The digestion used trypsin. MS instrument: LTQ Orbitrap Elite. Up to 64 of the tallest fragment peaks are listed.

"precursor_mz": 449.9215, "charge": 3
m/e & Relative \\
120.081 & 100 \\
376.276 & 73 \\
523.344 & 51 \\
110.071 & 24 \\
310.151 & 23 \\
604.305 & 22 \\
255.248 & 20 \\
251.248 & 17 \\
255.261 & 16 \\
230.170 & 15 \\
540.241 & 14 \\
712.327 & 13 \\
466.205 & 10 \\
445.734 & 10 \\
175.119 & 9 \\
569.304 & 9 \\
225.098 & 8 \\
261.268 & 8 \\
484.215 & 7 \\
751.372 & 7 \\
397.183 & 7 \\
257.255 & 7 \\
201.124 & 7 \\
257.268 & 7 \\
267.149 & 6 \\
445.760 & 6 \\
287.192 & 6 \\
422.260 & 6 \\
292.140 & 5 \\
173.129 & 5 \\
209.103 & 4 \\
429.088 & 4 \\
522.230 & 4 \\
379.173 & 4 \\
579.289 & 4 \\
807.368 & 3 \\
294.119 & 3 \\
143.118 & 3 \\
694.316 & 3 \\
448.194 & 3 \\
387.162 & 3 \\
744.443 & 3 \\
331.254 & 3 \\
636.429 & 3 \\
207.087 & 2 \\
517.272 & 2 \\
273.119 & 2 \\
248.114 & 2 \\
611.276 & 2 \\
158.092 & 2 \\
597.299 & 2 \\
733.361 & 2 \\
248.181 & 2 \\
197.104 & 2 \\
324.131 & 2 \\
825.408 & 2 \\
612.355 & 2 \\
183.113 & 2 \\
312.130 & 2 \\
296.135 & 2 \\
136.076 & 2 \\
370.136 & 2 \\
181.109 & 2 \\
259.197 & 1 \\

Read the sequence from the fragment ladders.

Given a precursor m/z of 449.9215 and a charge of 3+, the neutral mass equals 1346.743 Da.

y series, C-terminal residue first, counted from water plus a proton (19.018):
y1 376.276: +357.258 = K(+229.16)
y2 523.344: +147.068 = F
y3 636.429: +113.085 = L/I
Going from the last y ion to the whole peptide (MH+): 711.32 = an unread stretch

b fragments, read from the N-terminus, starting with one proton (1.007):
b? 310.151: +309.144 = an unread stretch
b? 397.183: +87.032 = S
b? 484.215: +87.032 = S
b? 597.299: +113.084 = L/I
b? 712.327: +115.028 = D
b? 825.408: +113.081 = L/I
MH+ minus water minus the last b ion: 504.33 = a gap, perhaps F + K(+229.16)

What the steps support is [gap 309.144]SSLDLFK[TMT6plex]; they leave the rest open. I and L are not distinguished.

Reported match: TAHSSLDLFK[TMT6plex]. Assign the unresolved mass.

309.144: TAH, 309.144 by calculation
Its calculated mass is 1346.740 Da, and the precursor gives 1346.743.

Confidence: 0.99
Fragment annotation:
ion	m/z
imm H	110.071
imm F	120.081
int(SL-28)	173.129
int(AH-28)	181.109
int(SL-18)	183.113
int(HS-28)	197.104
int(SL)	201.124
int(HS-18)	207.087
int(AH)	209.103
int(HS)	225.098
whole tag	230.170
b3-18	292.140
int(HSS-18)	294.119
int(AHS)	296.135
b3	310.151
int(HSS)	312.130
y1	376.276
b4-18	379.173
b4	397.183
b5-18	466.205
b5	484.215
y2	523.344
a6	569.304
b6-18	579.289
b6	597.299
y3	636.429
b7-18	694.316
b7	712.327
b8	825.408